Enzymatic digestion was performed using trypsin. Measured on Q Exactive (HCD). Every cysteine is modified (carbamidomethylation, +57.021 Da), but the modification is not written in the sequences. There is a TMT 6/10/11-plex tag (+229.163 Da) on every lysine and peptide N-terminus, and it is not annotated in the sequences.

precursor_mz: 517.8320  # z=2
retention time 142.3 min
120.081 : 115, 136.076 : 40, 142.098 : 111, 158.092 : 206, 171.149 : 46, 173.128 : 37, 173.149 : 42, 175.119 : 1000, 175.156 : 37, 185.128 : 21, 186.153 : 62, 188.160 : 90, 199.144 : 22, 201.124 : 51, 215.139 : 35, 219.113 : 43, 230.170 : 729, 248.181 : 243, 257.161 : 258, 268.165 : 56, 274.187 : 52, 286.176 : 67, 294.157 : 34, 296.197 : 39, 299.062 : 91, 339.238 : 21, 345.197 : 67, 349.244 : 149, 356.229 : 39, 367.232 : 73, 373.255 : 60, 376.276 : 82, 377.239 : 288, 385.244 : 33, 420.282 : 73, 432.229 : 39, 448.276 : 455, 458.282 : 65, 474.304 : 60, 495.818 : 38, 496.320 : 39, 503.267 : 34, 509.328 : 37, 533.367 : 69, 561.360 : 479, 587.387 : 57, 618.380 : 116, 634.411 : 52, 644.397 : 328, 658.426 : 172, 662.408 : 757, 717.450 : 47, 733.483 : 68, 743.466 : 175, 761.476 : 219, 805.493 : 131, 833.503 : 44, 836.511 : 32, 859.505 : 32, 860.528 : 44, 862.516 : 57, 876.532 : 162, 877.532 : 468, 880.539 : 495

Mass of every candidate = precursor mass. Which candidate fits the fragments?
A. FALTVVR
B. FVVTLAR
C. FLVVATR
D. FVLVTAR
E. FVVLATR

The answer is A. Ion types: b and y; matched: 11 for A, 4 for B, 4 for C, 4 for D and 4 for E.

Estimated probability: 99%
Fragment matches:
imm(F) 120.081
y1-NH3 158.092
int(VV-CO) 171.149
int(TV-CO) 173.128
y1 175.119
int(AL) 185.128
int(VV) 199.144
int(TV) 201.124
int(LT) 215.139
tag ion 230.170
y2-NH3 257.161
int(ALT-H2O) 268.165
y2 274.187
int(ALT) 286.176
a1 349.244
y3-NH3 356.229
y3 373.255
b1 377.239
int(ALTV) 385.244
a2 420.282
b2 448.276
y4 474.304
a3 533.367
b3 561.360
y5 587.387
a4 634.411
b4-H2O 644.397
y6 658.426
b4 662.408
a5 733.483
b5-H2O 743.466
b5 761.476